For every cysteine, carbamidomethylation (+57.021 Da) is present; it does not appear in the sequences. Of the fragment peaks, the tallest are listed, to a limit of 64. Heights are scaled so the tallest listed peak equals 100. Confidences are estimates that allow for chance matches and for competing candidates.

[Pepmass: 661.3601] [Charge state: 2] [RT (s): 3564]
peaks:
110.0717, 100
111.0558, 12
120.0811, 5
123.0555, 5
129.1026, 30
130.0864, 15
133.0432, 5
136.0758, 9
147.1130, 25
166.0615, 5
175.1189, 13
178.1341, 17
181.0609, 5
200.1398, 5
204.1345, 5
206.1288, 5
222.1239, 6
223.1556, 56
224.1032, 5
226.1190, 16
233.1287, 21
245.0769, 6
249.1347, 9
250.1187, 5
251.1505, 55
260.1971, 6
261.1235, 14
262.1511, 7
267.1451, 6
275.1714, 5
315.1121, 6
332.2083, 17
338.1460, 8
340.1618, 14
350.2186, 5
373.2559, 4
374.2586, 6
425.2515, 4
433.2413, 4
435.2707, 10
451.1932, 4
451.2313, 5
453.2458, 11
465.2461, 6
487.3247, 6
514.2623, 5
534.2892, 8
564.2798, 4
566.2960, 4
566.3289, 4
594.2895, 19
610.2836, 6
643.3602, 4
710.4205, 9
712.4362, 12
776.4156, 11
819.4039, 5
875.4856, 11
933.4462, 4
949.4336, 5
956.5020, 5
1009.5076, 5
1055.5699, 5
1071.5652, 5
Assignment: HLVDEP(+15.99)QNLIK, about even
Precursor neutral mass: 1320.706 Da
Assigned peaks: Imm-H (110.0717) | y1-H2O+ (129.1026) | y1-NH3+ (130.0864) | y1+ (147.1130) | a2+ (223.1556) | internal-DE (245.0769) | b2+ (251.1505) | y2+ (260.1971) | b3-H2O+ (332.2083) | b3+ (350.2186) | b4+ (465.2461) | y4+ (487.3247) | a5+ (566.2960) | b5+ (594.2895) | b8+ (949.4336) | y9+ (1071.5652)

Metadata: The origin of the sample is Mus musculus. Experimental condition: strain: C57BL/6J; material: isolated lung alveolar type 2 cells; genotype: Sftpc I73T knock-in (I73T/CreERT). Peptides were produced with trypsin as the protease. MS instrument: Q Exactive HF | fragmentation: HCD.